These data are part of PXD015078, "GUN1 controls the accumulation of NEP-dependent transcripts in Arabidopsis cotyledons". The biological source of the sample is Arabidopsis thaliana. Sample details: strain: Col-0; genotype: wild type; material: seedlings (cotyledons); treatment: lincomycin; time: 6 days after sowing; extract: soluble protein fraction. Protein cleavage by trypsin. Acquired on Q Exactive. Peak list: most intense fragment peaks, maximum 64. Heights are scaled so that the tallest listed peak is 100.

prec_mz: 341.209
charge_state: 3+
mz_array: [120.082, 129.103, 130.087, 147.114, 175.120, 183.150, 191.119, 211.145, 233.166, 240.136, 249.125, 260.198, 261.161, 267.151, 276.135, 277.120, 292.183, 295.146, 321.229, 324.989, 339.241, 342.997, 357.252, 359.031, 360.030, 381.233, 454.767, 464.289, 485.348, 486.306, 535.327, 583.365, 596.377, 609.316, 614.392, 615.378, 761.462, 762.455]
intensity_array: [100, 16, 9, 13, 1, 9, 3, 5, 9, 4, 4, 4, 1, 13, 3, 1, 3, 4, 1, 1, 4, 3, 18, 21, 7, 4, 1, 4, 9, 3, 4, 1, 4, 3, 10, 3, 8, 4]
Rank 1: LFFEKPIK
Estimated probability: 0.99
Competing matches: none
PTMs: none
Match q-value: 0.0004
Precursor neutral mass: 1020.605 Da
Interpreted peaks:
m/z 147.114: y1
m/z 260.198: y2
m/z 357.252: y3
m/z 485.348: y4
m/z 614.392: y5
m/z 761.462: y6
m/z 381.233: y6²⁺
m/z 454.767: y7²⁺
m/z 261.161: b2
m/z 129.103: y1-H2O
m/z 130.087: y1-NH3
m/z 339.241: y3-H2O
m/z 596.377: y5-H2O
m/z 233.166: a2
m/z 183.150: PI-CO internal
m/z 211.145: PI internal
m/z 249.125: FE-CO internal
m/z 267.151: FF-CO internal
m/z 277.120: FE internal
m/z 295.146: FF internal
m/z 120.082: F immonium